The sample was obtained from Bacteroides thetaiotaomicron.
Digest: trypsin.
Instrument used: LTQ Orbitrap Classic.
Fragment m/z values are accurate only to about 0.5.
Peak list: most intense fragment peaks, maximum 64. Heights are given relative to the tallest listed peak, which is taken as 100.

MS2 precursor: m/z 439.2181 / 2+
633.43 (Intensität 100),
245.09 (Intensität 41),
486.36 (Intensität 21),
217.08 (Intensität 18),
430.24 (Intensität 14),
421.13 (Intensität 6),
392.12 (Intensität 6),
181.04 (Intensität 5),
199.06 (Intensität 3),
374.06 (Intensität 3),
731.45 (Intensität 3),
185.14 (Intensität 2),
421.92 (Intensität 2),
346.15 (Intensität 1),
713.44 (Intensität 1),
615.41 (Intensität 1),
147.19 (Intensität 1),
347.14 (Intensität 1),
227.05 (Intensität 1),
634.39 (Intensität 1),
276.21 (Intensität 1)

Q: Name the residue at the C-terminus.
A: Lysine (K).

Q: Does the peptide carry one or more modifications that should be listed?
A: No, none to report.

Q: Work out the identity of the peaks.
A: 147.19: y(1), 276.21: y(2), 486.36: y(4), 633.43: y(5), 245.09: b(2), 392.12: b(3), 731.45: b(6), 615.41: y(5)-H2O, 374.06: b(3)-H2O, 217.08: a(2), 430.24: parent-H2O(2+), 634.39: y(5)+i

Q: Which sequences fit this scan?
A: DEFPLEK
Match confidence: fairly high

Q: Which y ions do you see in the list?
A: y1, y2, y4 and y5.

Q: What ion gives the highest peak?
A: The identity of the m/z 633.43 peak is y(5): the last 5 residues (FPLEK), charge 1+.

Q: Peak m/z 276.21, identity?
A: The ion y(2) gives the peak at m/z 276.21; it corresponds to the last 2 residues (EK), charge 1+.

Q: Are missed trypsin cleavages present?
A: No, none.